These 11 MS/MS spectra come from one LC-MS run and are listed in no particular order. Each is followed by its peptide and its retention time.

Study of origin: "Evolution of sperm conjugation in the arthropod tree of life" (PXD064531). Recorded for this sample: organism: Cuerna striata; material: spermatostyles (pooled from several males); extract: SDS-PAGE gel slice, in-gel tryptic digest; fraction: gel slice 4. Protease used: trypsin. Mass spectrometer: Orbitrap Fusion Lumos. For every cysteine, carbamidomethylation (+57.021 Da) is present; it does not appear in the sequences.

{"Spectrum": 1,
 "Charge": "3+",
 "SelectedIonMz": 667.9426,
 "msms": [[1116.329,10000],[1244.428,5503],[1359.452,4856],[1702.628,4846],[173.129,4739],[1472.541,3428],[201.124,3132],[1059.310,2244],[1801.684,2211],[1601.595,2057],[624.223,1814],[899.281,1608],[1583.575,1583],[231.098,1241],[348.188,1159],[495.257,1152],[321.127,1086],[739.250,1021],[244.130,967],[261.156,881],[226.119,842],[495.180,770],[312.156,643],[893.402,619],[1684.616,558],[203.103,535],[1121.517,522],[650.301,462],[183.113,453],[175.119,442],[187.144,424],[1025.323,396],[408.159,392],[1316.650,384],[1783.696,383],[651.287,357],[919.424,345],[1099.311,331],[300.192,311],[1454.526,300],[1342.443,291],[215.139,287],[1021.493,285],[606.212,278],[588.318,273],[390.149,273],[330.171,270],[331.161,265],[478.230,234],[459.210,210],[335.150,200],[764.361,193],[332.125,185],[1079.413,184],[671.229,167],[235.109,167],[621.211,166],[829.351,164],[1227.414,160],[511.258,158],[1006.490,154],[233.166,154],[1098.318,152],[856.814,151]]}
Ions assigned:
173.129: a2
175.119: y1
183.113: b2-18
201.124: b2
203.103: int TE-28
231.098: int TE
244.130: int DK
300.192: b3
335.150: y2
459.210: int TELD
495.180: y3
606.212: y4-18
624.223: y4
671.229: y10-18(2+)
739.250: y5
899.281: y6
1059.310: y7
1098.318: y8-18
1099.311: y8-17
1116.329: y8
1244.428: y9
1359.452: y10
1454.526: y11-18
1472.541: y11
1583.575: y12-18
1601.595: y12
1684.616: y13-18
1702.628: y13
1783.696: y14-18
1801.684: y14
Proposed sequence: SLVTELDKGCCDECCR (confidence 99%)
Retention time: 57.5 min

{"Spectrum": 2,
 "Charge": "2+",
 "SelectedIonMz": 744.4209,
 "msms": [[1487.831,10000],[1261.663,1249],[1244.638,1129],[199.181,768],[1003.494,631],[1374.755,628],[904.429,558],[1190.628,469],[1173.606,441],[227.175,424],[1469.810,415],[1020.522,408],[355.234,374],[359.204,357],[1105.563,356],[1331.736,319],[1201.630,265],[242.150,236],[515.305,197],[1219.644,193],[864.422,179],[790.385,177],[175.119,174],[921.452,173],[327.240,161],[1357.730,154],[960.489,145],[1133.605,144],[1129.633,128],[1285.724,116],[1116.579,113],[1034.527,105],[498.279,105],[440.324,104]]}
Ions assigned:
175.119: y1
199.181: a2
227.175: b2
242.150: int IAG
327.240: a4
355.234: b4
359.204: y3
498.279: y4-17
515.305: y4
790.385: y6-17
904.429: y7-17
921.452: y7
1003.494: y8-17
1020.522: y8
1116.579: y9-17
1129.633: b10
1133.605: y9
1173.606: y10-17
1190.628: y10
1244.638: y11-17
1261.663: y11
1357.730: y12-17
1374.755: y12
1487.831: prec
Proposed sequence: IIAGIVNYERPSR (confidence 99%)
Retention time: 60.8 min

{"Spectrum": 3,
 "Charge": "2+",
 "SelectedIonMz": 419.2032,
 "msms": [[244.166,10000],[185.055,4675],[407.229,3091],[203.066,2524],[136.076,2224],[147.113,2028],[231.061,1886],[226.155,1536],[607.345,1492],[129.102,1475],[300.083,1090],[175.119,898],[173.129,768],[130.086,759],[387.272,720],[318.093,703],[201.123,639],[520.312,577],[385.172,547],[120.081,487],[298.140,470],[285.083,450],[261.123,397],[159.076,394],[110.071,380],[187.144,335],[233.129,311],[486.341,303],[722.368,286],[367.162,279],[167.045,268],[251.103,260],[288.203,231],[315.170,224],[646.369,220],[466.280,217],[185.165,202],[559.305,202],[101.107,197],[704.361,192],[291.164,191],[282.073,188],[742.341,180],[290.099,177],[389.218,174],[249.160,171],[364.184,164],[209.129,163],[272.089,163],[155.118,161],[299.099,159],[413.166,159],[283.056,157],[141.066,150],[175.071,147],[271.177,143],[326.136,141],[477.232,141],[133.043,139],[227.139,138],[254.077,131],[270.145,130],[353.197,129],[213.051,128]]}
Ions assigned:
101.107: imm K
129.102: y1-18
130.086: y1-17
136.076: imm Y
147.113: y1
173.129: int SL-28
201.123: int SL
203.066: a2
213.051: b2-18
226.155: y2-18
227.139: y2-17
231.061: b2
233.129: int YP-28
244.166: y2
261.123: int YP
290.099: a3
300.083: b3-18
318.093: b3
364.184: int SLY
389.218: y3-18
407.229: y3
413.166: b4-18
520.312: y4
607.345: y5
704.361: y6-18
722.368: y6
Proposed sequence: DDSLYPK (confidence 99%)
Retention time: 46.3 min

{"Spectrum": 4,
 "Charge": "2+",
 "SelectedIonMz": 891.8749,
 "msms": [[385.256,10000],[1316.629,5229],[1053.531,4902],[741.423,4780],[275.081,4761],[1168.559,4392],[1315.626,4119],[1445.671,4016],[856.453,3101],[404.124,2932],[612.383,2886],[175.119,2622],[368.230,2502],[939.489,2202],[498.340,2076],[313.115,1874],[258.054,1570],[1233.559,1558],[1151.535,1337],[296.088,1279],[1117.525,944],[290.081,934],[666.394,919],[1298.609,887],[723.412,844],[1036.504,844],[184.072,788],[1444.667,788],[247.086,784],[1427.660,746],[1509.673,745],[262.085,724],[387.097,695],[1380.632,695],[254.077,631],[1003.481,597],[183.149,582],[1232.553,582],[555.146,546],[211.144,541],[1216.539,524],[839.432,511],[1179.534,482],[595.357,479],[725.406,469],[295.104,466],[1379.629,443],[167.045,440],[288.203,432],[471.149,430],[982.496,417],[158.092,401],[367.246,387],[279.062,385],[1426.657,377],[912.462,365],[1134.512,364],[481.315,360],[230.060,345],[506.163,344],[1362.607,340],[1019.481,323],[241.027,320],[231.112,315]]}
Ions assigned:
158.092: y1-17
175.119: y1
183.149: int LP-28
211.144: int LP
247.086: a2
258.054: b2-17
262.085: int NM(ox)
275.081: b2
288.203: y2
290.081: int CE
367.246: y3-18
368.230: y3-17
385.256: y3
387.097: b3-17
404.124: b3
481.315: y4-17
498.340: y4
595.357: y5-17
612.383: y5
723.412: y6-18
741.423: y6
839.432: y7-17
856.453: y7
939.489: y8-64
1003.481: y8
1053.531: y9-64
1117.525: y9
1168.559: y10-64
1232.553: y10
1315.626: y11-64
1316.629: y11-64 M+1
1362.607: y11-17
1379.629: y11
1380.632: y11 M+1
1444.667: y12-64
Proposed sequence: NCEFDNM(ox)DENLPIR (confidence 99%)
Retention time: 67.7 min

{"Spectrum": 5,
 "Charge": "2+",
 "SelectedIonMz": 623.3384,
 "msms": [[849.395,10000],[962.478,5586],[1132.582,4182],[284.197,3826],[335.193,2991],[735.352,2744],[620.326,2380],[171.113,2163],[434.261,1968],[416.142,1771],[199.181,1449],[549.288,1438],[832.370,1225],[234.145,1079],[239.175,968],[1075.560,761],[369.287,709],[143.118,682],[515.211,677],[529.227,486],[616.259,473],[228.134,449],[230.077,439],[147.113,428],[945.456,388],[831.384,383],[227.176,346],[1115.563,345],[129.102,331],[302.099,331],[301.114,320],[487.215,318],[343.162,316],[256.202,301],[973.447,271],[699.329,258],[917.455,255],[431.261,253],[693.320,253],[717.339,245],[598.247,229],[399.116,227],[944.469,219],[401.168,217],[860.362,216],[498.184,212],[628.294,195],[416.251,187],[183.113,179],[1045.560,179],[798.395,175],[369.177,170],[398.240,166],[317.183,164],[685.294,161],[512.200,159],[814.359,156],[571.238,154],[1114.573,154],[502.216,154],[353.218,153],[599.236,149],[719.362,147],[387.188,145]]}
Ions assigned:
129.102: y1-18
143.118: a2
147.113: y1
171.113: b2
199.181: int LI-28
227.176: int LI
228.134: int IN
230.077: int ND
234.145: y2
256.202: a3
284.197: b3
301.114: int NDA
302.099: int DAD
317.183: y3-18
335.193: y3
343.162: int IND
387.188: int ADVT
398.240: int GLIN
401.168: int DADV
416.142: int NDAD
416.251: y4-18
434.261: y4
549.288: y5
620.326: y6
717.339: y7-18
735.352: y7
831.384: y8-18
832.370: y8-17
849.395: y8
944.469: y9-18
945.456: y9-17
962.478: y9
1075.560: y10
1114.573: y11-18
1115.563: y11-17
1132.582: y11
Proposed sequence: IGLINDADVTSK (confidence 99%)
Retention time: 64.9 min

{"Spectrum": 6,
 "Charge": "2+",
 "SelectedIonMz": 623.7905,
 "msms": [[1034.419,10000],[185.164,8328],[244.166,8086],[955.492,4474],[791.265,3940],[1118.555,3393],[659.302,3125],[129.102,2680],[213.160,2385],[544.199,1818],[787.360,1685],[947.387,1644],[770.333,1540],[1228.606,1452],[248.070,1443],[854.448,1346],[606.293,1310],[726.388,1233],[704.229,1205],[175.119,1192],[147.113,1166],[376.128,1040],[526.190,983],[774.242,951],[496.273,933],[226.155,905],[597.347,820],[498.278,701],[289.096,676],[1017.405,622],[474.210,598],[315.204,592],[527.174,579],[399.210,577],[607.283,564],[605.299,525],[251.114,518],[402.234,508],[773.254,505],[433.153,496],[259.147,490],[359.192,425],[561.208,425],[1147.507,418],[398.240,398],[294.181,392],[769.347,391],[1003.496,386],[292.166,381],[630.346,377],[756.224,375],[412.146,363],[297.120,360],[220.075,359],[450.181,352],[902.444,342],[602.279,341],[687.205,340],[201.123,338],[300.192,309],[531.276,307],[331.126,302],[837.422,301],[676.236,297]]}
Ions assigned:
129.102: y1-18
147.113: y1
185.164: a2
201.123: int IS
213.160: b2
220.075: int SC-28
226.155: y2-18
244.166: y2
248.070: int SC
289.096: int CQ
300.192: b3
359.192: y3
376.128: int SCQ
433.153: int SCQG
602.279: y5
659.302: y6
769.347: y7-18
770.333: y7-17
787.360: y7
947.387: y8
1017.405: y9-17
1034.419: y9
1147.507: y10
Proposed sequence: VISCQGQDDPK (confidence 99%)
Probable co-eluting peptide: KYTQEVVSHR/2 at m/z 623.83, with y1 175.119, b2 292.166, y3 399.210, y4 498.278, y5 597.347, y6 726.388, y7 854.448, y8 955.492, y9 1118.555
Retention time: 28.2 min

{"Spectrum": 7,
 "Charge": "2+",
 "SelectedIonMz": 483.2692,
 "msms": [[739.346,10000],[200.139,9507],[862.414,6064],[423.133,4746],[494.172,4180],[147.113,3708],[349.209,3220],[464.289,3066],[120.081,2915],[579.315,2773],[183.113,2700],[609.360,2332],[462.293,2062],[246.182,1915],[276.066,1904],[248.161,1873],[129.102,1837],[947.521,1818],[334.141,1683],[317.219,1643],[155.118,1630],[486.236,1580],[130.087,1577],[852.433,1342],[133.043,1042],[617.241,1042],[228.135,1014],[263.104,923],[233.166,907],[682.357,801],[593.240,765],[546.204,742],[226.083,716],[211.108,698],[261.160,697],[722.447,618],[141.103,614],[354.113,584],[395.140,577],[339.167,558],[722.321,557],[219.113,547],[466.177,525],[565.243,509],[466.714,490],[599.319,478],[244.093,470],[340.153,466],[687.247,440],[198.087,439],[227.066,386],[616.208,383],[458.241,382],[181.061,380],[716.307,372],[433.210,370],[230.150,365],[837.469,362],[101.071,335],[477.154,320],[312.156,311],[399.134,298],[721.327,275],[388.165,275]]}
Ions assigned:
101.071: a1
120.081: imm F
129.102: y1-18
130.087: y1-17
147.113: y1
226.083: b2-18
227.066: b2-17
230.150: y2-18
244.093: b2
248.161: y2
339.167: b3-18
340.153: b3-17
349.209: y3
462.293: y4
486.236: b4-18
599.319: b5-18
609.360: y5
722.447: y6
837.469: y7
Proposed sequence: QDIFITTK (confidence 99%)
Probable co-eluting peptide: NLCDFAVK/2 at m/z 483.74, with b2 228.135, y2 246.182, y3 317.219, b3 388.165, y4 464.289, y5 579.315, y6 739.346, y7 852.433
Retention time: 61.7 min

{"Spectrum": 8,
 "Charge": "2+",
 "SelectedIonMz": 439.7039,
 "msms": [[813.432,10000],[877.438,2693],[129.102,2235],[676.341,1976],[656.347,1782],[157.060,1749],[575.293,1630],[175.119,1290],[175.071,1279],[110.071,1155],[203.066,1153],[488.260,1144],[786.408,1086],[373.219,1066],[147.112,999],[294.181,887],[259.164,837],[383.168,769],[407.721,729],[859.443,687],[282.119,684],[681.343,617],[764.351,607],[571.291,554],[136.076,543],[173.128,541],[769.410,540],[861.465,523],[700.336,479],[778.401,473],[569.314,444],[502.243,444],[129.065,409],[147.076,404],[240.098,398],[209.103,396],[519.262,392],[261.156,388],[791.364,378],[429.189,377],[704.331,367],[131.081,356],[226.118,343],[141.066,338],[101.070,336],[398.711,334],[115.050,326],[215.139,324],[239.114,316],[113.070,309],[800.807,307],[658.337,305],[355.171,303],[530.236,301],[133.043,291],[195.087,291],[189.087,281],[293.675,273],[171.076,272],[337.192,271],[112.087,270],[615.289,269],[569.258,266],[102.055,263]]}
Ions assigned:
110.071: imm H
129.102: y1-18
147.112: y1
175.071: a2
203.066: b2
282.119: int SGH
294.181: y2
383.168: int TSGH
429.189: int SGHF
488.260: y4
575.293: y5
676.341: y6
791.364: y7
Proposed sequence: SDTSGHFK (confidence 99%)
Retention time: 19.9 min

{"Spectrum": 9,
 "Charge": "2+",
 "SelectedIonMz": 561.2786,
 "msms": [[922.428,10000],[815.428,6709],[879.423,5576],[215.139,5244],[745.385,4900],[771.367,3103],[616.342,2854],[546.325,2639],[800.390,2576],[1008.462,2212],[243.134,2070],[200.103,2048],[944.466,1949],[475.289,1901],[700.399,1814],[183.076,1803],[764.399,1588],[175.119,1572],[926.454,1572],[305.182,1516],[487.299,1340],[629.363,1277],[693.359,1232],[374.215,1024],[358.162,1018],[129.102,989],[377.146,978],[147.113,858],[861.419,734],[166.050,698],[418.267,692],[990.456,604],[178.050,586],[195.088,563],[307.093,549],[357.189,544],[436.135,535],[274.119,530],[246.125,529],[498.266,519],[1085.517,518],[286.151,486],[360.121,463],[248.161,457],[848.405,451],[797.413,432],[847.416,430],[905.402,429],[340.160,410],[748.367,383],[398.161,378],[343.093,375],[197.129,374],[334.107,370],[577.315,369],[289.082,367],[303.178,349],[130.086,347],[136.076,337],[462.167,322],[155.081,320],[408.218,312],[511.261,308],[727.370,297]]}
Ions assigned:
129.102: y1-18
130.086: y1-17
147.113: y1
215.139: a2
243.134: b2
248.161: y2
305.182: y3
334.107: int DAM(ox)
358.162: b3
418.267: y4
475.289: y5
546.325: y6
629.363: y7-64
693.359: y7
700.399: y8-64
764.399: y8
815.428: y9-64
861.419: y9-18
879.423: y9
944.466: y10-64
990.456: y10-18
1008.462: y10
Proposed sequence: LEDAM(ox)AGLGTK (confidence 99%)
Retention time: 41.5 min

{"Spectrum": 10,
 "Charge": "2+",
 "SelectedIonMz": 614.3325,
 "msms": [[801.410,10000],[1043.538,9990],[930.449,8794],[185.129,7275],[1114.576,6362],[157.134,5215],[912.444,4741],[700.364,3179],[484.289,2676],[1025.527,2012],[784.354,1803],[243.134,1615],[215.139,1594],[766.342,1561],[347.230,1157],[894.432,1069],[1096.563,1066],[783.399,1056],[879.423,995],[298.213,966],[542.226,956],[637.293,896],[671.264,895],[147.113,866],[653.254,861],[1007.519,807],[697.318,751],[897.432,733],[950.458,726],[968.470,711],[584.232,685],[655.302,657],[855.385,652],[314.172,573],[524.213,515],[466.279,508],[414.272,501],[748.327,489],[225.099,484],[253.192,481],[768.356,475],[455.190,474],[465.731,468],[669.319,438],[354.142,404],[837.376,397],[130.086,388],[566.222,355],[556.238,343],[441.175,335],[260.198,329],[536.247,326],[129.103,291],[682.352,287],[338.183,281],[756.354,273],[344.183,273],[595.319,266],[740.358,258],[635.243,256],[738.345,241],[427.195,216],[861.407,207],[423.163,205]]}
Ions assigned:
129.103: y1-18
130.086: y1-17
147.113: y1
157.134: a2
185.129: b2
215.139: int LE-28
225.099: int HS
243.134: int LE
260.198: y2
298.213: b3
314.172: int ALE
338.183: int HSI
344.183: int LET
347.230: y3
354.142: int SEH
441.175: int SEHS
455.190: int TSEH
465.731: y8(2+)
466.279: y4-18
484.289: y4
595.319: y5-18
682.352: y6-18
700.364: y6
783.399: y7-18
801.410: y7
912.444: y8-18
930.449: y8
950.458: b9-18
968.470: b9
1025.527: y9-18
1043.538: y9
1096.563: y10-18
1114.576: y10
Proposed sequence: IALETSEHSIK (confidence 99%)
Retention time: 43.4 min

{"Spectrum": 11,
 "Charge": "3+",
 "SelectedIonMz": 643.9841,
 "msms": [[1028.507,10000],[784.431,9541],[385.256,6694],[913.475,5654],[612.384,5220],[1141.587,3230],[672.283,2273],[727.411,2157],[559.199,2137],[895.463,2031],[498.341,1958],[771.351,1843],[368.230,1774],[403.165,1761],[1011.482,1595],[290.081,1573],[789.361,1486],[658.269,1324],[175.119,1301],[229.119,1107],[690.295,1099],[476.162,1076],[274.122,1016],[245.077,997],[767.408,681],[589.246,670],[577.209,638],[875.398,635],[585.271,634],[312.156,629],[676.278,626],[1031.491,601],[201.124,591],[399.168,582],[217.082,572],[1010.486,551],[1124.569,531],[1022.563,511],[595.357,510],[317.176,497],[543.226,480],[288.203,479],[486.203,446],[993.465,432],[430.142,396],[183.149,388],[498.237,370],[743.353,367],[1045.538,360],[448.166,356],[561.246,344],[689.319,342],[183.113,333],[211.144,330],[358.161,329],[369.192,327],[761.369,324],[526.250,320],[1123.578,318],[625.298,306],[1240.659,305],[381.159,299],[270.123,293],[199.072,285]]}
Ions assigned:
175.119: y1
183.113: int TV-18
183.149: int LP-28
201.124: int TV
211.144: int LP
217.082: int DE-28
229.119: int LD
245.077: int DE
274.122: b2
288.203: y2
290.081: int CE
358.161: int LDE
368.230: y3-17
385.256: y3
403.165: b3
476.162: int CEW
498.341: y4
561.246: a4
577.209: int CEWT
589.246: b4
595.357: y5-17
612.384: y5
672.283: b5-18
690.295: b5
727.411: y6
761.369: a6
767.408: y7-17
771.351: b6-18
784.431: y7
789.361: b6
895.463: y8-18
913.475: y8
1010.486: y9-18
1011.482: y9-17
1028.507: y9
1123.578: y10-18
1124.569: y10-17
1141.587: y10
1240.659: y11
Proposed sequence: ICEWTVLDEGDNLPIR (confidence 99%)
Probable co-eluting peptide: AESAAEGATLGVWYYTDK/3 at m/z 644.64, with y4 526.250, y5 689.319, y6 875.398, y8 1031.491
Retention time: 96.6 min